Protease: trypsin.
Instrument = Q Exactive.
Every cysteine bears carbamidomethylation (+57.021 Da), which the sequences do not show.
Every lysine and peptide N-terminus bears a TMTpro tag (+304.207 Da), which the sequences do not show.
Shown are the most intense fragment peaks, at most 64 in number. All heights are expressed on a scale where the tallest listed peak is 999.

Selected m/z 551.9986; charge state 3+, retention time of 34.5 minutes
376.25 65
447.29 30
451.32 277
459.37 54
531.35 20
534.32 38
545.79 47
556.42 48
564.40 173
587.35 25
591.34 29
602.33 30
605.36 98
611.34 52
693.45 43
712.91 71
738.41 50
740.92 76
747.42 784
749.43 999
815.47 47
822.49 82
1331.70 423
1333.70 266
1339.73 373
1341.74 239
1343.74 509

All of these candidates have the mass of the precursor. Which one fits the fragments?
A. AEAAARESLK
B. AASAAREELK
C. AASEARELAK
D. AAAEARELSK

Answer: B
The matched b and y ions number 5 for A, 10 for B, 5 for C and 4 for D.

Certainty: 0.99
Identified fragments: 376.25 = b1, 447.29 = b2, 451.32 = y1, 534.32 = b3, 545.79 = b8²⁺, 564.40 = y2, 587.35 = b4-H2O, 602.33 = b9²⁺, 605.36 = b4, 693.45 = y3, 815.47 = b6-NH3, 822.49 = y4